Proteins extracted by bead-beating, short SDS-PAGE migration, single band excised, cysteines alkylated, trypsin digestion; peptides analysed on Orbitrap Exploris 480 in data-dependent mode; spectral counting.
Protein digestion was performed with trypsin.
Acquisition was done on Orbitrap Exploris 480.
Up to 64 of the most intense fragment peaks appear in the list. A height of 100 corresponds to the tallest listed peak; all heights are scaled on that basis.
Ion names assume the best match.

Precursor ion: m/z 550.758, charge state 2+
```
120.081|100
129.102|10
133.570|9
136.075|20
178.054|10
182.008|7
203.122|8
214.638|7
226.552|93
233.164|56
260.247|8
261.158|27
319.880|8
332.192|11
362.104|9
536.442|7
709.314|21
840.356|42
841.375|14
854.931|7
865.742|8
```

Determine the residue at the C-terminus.
Lysine (K).

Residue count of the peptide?
9 residues long.

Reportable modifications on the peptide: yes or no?
No, nothing to report.

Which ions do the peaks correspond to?
332.192: y3
709.314: y6
261.158: b2
840.356: b7
129.102: y1-H2O
233.164: a2
362.104: int. MDD
120.081: immonium F

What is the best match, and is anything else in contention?
FLMDDFANK
Est. probability: 99%

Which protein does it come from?
Purine-binding chemotaxis protein CheW (ENT78_01425, A0A7V4NDK7, Fervidobacterium pennivorans), residues 61 to 69.